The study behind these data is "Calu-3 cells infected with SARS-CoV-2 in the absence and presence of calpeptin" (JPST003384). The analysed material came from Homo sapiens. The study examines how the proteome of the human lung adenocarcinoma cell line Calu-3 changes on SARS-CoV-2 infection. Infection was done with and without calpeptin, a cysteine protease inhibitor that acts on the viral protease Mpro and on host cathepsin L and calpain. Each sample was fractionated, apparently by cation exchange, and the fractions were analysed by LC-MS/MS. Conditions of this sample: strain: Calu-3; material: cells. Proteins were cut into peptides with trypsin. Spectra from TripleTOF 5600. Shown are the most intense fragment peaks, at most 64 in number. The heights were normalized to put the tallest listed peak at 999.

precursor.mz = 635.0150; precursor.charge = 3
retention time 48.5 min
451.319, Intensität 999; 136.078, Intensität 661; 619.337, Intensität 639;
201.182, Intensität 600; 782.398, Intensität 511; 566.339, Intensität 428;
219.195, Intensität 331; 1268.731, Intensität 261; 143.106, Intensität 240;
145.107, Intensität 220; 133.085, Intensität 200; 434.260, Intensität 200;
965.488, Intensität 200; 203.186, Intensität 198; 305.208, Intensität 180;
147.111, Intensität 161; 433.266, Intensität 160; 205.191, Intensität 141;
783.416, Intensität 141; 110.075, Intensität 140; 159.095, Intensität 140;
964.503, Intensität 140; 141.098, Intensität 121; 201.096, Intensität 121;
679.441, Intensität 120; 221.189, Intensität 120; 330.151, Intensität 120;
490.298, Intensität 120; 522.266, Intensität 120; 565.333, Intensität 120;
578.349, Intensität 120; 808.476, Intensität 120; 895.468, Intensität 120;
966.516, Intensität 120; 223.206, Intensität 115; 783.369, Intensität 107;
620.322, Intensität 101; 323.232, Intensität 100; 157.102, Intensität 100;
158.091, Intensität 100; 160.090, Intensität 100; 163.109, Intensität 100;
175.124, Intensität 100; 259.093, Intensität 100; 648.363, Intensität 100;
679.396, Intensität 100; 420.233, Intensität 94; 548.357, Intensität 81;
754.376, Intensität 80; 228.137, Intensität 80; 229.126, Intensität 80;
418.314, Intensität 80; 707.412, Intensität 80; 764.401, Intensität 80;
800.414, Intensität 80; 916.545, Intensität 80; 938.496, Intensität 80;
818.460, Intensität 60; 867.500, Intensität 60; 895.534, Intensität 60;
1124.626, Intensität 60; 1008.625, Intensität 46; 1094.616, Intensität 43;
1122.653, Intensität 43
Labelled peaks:
y1: 451.319
immonium Y: 136.078
b3: 619.337
b4: 782.398
y2: 566.339
b1: 434.260
y3: 679.441
y4: 808.476
b5: 895.468
b6: 966.516
b4-H2O: 764.401
Best match: (itraq8)-EANYIAEELDK(itraq8)
Reliability: very high
Modifications: an iTRAQ 8-plex tag on the N-terminus and an iTRAQ 8-plex tag on K11 | Elemental formula: C70[13C]14H135N19[15N]2O28 | Calculated monoisotopic mass: 1902.0196 Da | Cleavages seen: 9 of 10 | Protein: Kinesin-like protein KIF13B (KIF13B, Q9NQT8) | Residues: 699-709 | Measured neutral mass: 1902.023 Da